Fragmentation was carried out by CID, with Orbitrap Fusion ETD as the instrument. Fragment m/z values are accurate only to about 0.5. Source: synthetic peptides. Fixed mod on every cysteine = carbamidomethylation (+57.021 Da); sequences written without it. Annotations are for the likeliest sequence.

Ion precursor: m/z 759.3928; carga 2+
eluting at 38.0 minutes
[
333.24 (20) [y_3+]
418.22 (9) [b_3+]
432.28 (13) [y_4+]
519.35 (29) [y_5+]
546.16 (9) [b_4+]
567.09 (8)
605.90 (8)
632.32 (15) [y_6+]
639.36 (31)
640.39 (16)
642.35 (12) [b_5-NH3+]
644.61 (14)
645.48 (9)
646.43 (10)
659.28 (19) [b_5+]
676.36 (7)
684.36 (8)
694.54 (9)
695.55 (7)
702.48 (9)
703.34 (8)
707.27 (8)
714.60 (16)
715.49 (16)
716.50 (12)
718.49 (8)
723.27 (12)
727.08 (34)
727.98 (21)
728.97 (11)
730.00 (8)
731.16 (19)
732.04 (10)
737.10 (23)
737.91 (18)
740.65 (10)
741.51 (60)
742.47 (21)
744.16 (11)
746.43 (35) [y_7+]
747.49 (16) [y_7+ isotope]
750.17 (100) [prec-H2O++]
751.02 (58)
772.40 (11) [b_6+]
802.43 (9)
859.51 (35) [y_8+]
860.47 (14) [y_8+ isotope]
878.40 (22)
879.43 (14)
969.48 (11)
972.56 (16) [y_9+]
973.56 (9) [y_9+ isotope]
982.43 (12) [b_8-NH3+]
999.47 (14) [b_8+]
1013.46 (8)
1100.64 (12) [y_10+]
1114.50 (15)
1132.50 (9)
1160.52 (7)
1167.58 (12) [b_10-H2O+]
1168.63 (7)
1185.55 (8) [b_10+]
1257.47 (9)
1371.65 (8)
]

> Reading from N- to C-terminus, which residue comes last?
R, that is, arginine.

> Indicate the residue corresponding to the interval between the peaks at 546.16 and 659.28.
The step is 113.12; leucine or isoleucine (L/I) has residue mass 113.08 and matches it.

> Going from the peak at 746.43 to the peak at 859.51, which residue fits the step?
A difference of 113.08 is observed; it matches leucine or isoleucine (L/I), residue mass 113.08.

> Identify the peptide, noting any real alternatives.
CEQQLLNLSVSAR
Estimated confidence: near certain

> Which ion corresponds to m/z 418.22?
The m/z 418.22 peak is b_3+, meaning the first 3 residues (CEQ), charge 1+.

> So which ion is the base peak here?
What appears at m/z 750.17 is prec-H2O++, namely the whole peptide after loss of water.

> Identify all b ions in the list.
b3, b4, b5, b6, b8 and b10.

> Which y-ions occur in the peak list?
y3, y4, y5, y6, y7, y8, y9 and y10.